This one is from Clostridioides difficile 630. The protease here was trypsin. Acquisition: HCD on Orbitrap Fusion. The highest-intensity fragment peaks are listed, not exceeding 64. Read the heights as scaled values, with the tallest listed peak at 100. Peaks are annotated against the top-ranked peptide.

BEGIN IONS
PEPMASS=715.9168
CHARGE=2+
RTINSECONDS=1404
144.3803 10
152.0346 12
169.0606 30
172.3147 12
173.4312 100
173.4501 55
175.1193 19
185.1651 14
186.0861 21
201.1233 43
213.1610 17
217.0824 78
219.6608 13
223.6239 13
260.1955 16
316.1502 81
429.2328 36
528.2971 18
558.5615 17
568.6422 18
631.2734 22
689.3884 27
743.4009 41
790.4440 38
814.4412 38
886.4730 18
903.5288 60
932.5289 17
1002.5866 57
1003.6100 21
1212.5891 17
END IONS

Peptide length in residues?
Number of residues: 15.

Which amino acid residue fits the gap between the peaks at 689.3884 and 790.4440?
The peaks are 101.0556 apart, matching threonine (T) with residue mass 101.0477.

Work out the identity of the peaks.
y8: 689.3884
y9 +T: 790.4440
y10 +I: 903.5288
y11 +V: 1002.5866
b2 +SE: 217.0824
b3 +V: 316.1502
b4 +I: 429.2328
b5 +V: 528.2971
b9: 886.4730
internal VI-CO: 185.1651
internal VI: 213.1610

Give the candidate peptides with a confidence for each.
SEVIVITSGKGGVGK - very strong, 99%

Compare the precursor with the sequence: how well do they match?
Theory gives m/z 715.9143; the error is then +3.5 ppm.

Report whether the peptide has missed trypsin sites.
Yes, 1; the enzyme did not cut after K10.

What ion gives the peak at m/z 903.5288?
m/z 903.5288 is y10: the last 10 residues (ITSGKGGVGK), charge 1+.